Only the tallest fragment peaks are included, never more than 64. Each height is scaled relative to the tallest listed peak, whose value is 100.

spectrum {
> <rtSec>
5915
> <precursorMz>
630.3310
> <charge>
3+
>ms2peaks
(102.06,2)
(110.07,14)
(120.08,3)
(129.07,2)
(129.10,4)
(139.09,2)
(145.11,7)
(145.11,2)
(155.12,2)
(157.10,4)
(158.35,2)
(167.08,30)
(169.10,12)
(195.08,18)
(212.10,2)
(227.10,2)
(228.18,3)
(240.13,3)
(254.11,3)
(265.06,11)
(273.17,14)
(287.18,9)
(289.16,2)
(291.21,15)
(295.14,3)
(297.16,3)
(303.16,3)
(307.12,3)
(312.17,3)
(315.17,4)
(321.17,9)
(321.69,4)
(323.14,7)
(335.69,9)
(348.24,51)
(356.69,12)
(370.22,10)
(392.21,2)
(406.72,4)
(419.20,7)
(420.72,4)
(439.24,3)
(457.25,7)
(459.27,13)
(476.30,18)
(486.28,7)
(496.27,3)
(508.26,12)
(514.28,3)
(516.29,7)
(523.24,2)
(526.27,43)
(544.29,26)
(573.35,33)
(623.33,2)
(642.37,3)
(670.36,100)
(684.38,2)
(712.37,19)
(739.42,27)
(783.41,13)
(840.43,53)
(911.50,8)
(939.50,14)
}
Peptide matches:
- (itraq4)-GAPSSPAAGVLPS(ph)PQGK(itraq4)	99%
Molecular formula: C74[13C]6H134N21[15N]2O27P
Share of listed intensity explained: 60%
Bond coverage: 12 of 16
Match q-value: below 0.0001
From protein: Nucleoporin NUP188 (Nup188, Q6ZQH8)
Taxon: Mus musculus
Precursor neutral mass: 1887.971 Da
Assignments:
m/z 291.21: y1
m/z 348.24: y2
m/z 476.30: y3
m/z 573.35: y4
m/z 287.18: y4²⁺
m/z 419.20: y6²⁺
m/z 273.17: b2
m/z 457.25: b4
m/z 544.29: b5
m/z 712.37: b7
m/z 783.41: b8
m/z 840.43: b9
m/z 939.50: b10
m/z 459.27: y3-NH3
m/z 642.37: y5-H3PO4
m/z 321.69: y5-H3PO4²⁺
m/z 739.42: y6-H3PO4
m/z 439.24: b4-H2O
m/z 526.27: b5-H2O
m/z 623.33: b6-H2O
m/z 516.29: a5
m/z 684.38: a7
m/z 911.50: a10
m/z 129.07: int(AG)
m/z 129.10: int(GV-CO)
m/z 157.10: int(GV)
m/z 169.10: int(AP)
m/z 240.13: int(PAA)
m/z 265.06: int(PS(ph))
m/z 297.16: int(PAAG)
m/z 145.11: cleaved tag

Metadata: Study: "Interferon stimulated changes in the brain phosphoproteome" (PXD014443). The sample was sourced from Mus musculus. The sample: material: primary astrocytes; extract: singly phosphorylated peptides; fraction: 2. Protein cleavage by trypsin. Instrument used: Q Exactive.